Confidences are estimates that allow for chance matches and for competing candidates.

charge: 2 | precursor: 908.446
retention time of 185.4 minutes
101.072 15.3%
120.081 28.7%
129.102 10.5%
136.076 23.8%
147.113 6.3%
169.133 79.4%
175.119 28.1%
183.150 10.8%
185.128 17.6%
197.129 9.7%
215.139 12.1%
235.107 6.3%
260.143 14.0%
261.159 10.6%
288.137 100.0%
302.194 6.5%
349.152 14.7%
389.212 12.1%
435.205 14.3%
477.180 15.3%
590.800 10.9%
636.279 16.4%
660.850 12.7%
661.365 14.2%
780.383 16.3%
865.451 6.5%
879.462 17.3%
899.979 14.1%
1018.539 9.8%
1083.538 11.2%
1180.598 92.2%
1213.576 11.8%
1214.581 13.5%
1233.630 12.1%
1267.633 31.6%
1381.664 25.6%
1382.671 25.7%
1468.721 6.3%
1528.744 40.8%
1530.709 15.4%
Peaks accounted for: b2 = 288.137 | y10 = 1180.598 | y13 = 1528.744 | y11 = 1267.633 | immonium F = 120.081 | y1 = 175.119 | y12 iso1 = 1382.671 | y12 = 1381.664 | immonium Y = 136.076 | y7 = 879.462 | b5 = 636.279 | y6 = 780.383 | int FNS = 349.152 | b3 = 435.205 | a2 = 260.143 | y3 = 389.212 | y9 = 1083.538 | y10(2+) = 590.800 | a1 = 129.102
Match: [Carbamyl]-LMFNSPGFVEYVVDR
Confidence: almost certain, 99%
Formula: C83H122N20O24S
Bonds covered: 9 of 14
Organism: Homo sapiens
Neutral mass: 1814.877 Da

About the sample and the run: Organism of origin: Homo sapiens. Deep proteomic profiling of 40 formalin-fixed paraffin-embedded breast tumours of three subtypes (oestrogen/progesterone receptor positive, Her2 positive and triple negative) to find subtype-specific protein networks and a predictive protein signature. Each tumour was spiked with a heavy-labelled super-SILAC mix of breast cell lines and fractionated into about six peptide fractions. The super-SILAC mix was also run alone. Conditions of this sample: material: breast tumour tissue (FFPE) spiked with super-SILAC mix. Protease: trypsin. Peptide fragmentation: HCD.